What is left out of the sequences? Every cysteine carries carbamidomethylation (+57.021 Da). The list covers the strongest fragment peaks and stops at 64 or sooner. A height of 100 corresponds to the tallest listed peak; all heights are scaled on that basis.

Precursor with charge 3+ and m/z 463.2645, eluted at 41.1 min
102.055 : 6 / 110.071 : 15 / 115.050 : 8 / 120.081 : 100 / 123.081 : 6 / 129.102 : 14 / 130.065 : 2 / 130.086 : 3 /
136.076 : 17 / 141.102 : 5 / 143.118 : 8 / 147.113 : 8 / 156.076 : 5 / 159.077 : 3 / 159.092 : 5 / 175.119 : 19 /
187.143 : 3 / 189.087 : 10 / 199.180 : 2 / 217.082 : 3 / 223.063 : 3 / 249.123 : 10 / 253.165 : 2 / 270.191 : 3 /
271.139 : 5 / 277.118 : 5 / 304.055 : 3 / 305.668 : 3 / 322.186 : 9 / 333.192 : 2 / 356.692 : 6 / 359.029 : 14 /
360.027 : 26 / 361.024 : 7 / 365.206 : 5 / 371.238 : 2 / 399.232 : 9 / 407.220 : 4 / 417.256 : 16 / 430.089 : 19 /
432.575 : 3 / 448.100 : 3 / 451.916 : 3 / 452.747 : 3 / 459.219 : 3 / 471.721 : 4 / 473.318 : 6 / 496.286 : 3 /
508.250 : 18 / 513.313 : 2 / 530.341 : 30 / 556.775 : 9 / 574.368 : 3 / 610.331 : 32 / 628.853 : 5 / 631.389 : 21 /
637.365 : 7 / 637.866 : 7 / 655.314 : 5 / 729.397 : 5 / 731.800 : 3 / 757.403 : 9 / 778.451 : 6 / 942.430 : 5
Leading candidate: LREPNFTLK[GG]R
Assignment confidence: high
Share of listed intensity explained: 47%
Backbone bonds with an ion: 8 of 9
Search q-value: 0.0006
Protein match: Transmembrane protein 131 (Tmem131, O70472)
Taxon: Mus musculus
Observed mass: 1386.772 Da
Order not shown by the fragments: L1-R2
Ion assignments:
102.055 : 6 <imm E> / 110.071 : 15 <unassigned> / 115.050 : 8 <unassigned> / 120.081 : 100 <imm F> / 123.081 : 6 <unassigned> / 129.102 : 14 <unassigned> / 130.065 : 2 <unassigned> / 130.086 : 3 <unassigned> /
136.076 : 17 <unassigned> / 141.102 : 5 <unassigned> / 143.118 : 8 <unassigned> / 147.113 : 8 <unassigned> / 156.076 : 5 <unassigned> / 159.077 : 3 <unassigned> / 159.092 : 5 <unassigned> / 175.119 : 19 <y1> /
187.143 : 3 <unassigned> / 189.087 : 10 <unassigned> / 199.180 : 2 <unassigned> / 217.082 : 3 <unassigned> / 223.063 : 3 <unassigned> / 249.123 : 10 <FT internal> / 253.165 : 2 <b2-NH3> / 270.191 : 3 <b2> /
271.139 : 5 <unassigned> / 277.118 : 5 <unassigned> / 304.055 : 3 <unassigned> / 305.668 : 3 <b5++> / 322.186 : 9 <unassigned> / 333.192 : 2 <unassigned> / 356.692 : 6 <unassigned> / 359.029 : 14 <unassigned> /
360.027 : 26 <unassigned> / 361.024 : 7 <unassigned> / 365.206 : 5 <unassigned> / 371.238 : 2 <a3> / 399.232 : 9 <b3> / 407.220 : 4 <unassigned> / 417.256 : 16 <y2> / 430.089 : 19 <unassigned> /
432.575 : 3 <unassigned> / 448.100 : 3 <unassigned> / 451.916 : 3 <unassigned> / 452.747 : 3 <unassigned> / 459.219 : 3 <unassigned> / 471.721 : 4 <unassigned> / 473.318 : 6 <unassigned> / 496.286 : 3 <b4> /
508.250 : 18 <unassigned> / 513.313 : 2 <y3-NH3> / 530.341 : 30 <y3> / 556.775 : 9 <unassigned> / 574.368 : 3 <unassigned> / 610.331 : 32 <b5> / 628.853 : 5 <y9-H2O++> / 631.389 : 21 <y4> /
637.365 : 7 <unassigned> / 637.866 : 7 <unassigned> / 655.314 : 5 <unassigned> / 729.397 : 5 <unassigned> / 731.800 : 3 <unassigned> / 757.403 : 9 <b6> / 778.451 : 6 <y5> / 942.430 : 5 <unassigned>

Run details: Sample species: Mus musculus. Sample details: material: macrophages; treatment: interleukin-4; extract: K-ε-GG ubiquitin remnant peptide enrichment. Enzymatic digestion was performed using trypsin. The peptide ions were fragmented by HCD; the mass spectrometer was Q Exactive.